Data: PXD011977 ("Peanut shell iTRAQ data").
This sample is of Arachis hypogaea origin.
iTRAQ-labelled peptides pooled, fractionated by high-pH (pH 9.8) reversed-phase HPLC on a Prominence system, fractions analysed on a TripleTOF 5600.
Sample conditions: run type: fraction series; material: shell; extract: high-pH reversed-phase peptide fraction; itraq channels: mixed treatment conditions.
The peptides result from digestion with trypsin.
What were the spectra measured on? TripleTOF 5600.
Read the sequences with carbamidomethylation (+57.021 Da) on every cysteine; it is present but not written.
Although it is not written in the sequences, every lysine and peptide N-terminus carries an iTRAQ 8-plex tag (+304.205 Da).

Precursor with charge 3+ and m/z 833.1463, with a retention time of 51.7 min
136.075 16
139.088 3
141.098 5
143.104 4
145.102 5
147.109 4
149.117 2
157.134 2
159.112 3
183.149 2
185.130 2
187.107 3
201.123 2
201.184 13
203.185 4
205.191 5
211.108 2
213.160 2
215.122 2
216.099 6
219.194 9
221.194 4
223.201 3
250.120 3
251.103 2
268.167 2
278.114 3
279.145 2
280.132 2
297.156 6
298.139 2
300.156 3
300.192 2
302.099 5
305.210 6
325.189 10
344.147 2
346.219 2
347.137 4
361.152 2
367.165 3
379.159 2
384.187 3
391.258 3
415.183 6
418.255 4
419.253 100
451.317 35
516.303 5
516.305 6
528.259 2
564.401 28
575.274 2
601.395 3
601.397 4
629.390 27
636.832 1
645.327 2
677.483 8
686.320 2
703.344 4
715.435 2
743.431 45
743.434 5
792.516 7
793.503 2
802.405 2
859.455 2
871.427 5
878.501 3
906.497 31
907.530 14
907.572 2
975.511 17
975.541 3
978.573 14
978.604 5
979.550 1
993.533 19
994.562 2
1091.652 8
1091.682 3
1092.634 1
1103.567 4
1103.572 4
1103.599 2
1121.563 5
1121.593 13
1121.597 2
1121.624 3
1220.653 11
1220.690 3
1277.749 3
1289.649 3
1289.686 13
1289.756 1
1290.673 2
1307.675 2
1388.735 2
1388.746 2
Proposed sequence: NPLNYSQVSVLADDILK (0.99)
Monoisotopic mass: 2496.4049 Da
Matched intensity: 68%
Stretches of unproven order: none
Assignments:
immonium Y	136.075
internal-LA-CO	157.134
internal-VS-CO	159.112
internal-LA	185.130
internal-VS	187.107
internal-VL	213.160
internal-SQ	216.099
internal-NY-CO	250.120
internal-YS	251.103
internal-NY	278.114
internal-LAD	300.156
internal-SVL	300.192
internal-ADD	302.099
intact tag	305.210
internal-PLN	325.189
internal-YSQ-H2O	361.152
internal-YSQ	379.159
a1	391.258
internal-LADD	415.183
b1	419.253
y1	451.317
b2	516.305
y2	564.401
a3	601.397
b3	629.390
y3	677.483
a4	715.435
b4	743.434
y4	792.516
a5	878.501
b5	906.497
y5	907.530
b6-H2O	975.511
y6	978.573
b6	993.533
y7	1091.652
b7-H2O	1103.572
b7	1121.593
b8	1220.653
y9	1277.749
b9-H2O	1289.686
b9-NH3	1290.673
b9	1307.675
b10-H2O	1388.746